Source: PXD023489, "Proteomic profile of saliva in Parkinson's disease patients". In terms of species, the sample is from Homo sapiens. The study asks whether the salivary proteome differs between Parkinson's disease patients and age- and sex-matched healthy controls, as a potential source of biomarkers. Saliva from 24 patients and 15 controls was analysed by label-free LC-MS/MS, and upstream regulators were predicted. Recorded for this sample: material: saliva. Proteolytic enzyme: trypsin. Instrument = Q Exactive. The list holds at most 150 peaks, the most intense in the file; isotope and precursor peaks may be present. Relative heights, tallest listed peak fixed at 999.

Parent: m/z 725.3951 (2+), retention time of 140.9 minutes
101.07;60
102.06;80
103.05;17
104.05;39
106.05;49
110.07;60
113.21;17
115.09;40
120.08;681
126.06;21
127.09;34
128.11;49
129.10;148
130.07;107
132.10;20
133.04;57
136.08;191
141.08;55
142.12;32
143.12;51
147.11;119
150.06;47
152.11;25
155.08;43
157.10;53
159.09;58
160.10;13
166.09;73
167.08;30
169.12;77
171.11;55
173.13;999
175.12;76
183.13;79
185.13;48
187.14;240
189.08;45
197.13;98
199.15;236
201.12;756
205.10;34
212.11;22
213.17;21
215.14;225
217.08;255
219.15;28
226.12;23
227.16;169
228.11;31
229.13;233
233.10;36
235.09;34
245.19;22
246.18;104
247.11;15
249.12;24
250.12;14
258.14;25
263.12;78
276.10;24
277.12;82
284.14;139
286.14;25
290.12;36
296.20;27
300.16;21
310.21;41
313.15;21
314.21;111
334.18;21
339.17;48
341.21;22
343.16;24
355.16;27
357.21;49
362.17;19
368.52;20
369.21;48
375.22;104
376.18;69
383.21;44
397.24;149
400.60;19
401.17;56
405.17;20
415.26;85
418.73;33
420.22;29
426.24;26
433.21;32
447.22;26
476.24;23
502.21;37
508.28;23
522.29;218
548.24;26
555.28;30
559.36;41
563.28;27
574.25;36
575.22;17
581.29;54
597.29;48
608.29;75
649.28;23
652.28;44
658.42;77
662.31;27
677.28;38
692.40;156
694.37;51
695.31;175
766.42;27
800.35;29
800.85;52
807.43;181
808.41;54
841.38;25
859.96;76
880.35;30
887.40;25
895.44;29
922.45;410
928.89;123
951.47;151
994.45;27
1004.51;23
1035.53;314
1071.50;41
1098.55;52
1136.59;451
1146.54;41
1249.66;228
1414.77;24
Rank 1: SILTIDDGIFEVK [0.99]
PTMs: none
Precursor error: -0.4 ppm
Backbone bonds with an ion: 9 of 12
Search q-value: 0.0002
Cleavage: one end was not made by the enzyme
Labelled peaks:
ion	m/z
immonium E	102.06
immonium F	120.08
int GI-CO	143.12
y1	147.11
int GI	171.11
a2	173.13
int LT-H2O	197.13
b2	201.12
int LT	215.14
y2	246.18
int FE-CO	249.12
int FE	277.12
int DGI	286.14
b3-H2O	296.20
b3	314.21
y3-H2O	357.21
b4-H2O	397.24
int IDDG	401.17
b4	415.26
int DGIF	433.21
int GIFE	447.22
y4	522.29
y6	692.40
y7	807.43
y8	922.45
y9	1035.53
y10	1136.59
y11	1249.66